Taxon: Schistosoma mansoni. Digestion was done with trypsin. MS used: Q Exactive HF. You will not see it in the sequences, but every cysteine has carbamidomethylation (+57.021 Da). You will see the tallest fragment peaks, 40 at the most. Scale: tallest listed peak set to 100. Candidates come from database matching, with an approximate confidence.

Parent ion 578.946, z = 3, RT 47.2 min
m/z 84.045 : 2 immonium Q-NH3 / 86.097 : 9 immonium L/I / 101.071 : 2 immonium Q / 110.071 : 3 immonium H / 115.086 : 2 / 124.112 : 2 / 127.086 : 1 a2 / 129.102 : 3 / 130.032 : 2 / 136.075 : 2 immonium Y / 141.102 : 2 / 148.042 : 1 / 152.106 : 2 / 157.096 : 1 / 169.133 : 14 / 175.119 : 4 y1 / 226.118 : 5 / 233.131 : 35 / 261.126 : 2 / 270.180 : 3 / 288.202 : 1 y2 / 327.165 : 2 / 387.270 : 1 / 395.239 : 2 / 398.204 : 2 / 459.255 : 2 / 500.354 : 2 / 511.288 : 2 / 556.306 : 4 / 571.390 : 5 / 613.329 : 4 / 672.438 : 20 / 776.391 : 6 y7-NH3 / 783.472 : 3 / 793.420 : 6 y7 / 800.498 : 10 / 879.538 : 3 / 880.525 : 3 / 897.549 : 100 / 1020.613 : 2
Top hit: GPQLYHMDPSGTYIR (weak)
Probable co-eluting peptide: M[Oxidation]IPQTALVIR, 2+, precursor 579.34. Ions: b2 261.13, y3 387.27, y4 500.35, y5 571.39, y6 672.44, y7 800.50, y8 897.55